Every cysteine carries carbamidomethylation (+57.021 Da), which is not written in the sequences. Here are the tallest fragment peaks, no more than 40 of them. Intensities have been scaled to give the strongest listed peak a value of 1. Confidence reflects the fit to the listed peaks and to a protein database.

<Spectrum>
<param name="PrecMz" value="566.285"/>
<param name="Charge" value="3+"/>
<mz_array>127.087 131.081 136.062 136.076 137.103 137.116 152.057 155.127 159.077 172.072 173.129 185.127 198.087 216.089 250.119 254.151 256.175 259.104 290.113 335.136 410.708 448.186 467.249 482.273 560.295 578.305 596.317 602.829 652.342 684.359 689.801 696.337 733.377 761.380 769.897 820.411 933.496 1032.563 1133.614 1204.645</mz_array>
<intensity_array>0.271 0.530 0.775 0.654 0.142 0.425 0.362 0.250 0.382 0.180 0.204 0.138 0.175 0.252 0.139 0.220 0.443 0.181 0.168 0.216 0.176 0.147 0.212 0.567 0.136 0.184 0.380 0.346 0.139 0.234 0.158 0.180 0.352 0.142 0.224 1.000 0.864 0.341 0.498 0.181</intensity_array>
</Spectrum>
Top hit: ASGNYATVISHNPETK(+8.01)
Assignment confidence: 99%
Competing matches: nothing close
Elemental formula: C66[13C]6H113N19[15N]2O26
Monoisotopic mass: 1695.8308 Da
Matched intensity: 73%
Bonds covered: 12 of 15
Protein: Large ribosomal subunit protein uL2 (RPL8, P62917)
Position in protein: 129-144
Precursor neutral mass: 1695.833 Da
Order not shown by the fragments: A1-S2, G3-N4, P13-E14
Fragment matches:
y1: 155.127
y2: 256.175
y4: 482.273
y5: 596.317
y6: 733.377
y7: 820.411
y7²⁺: 410.708
y8: 933.496
y8²⁺: 467.249
y9: 1032.563
y10: 1133.614
y11: 1204.645
y11²⁺: 602.829
y12²⁺: 684.359
y14²⁺: 769.897
b2: 159.077
y1-H2O: 137.116
y5-H2O: 578.305
y14-NH3²⁺: 761.380
b3-H2O: 198.087
a2: 131.081
int. GN: 172.072
int. SGN: 259.104
int. GNY: 335.136
immonium Y: 136.076

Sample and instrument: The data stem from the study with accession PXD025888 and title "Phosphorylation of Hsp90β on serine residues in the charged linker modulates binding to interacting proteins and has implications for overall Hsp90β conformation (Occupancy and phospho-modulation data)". Source organism: Homo sapiens. Mass spectrometer used: Orbitrap Fusion.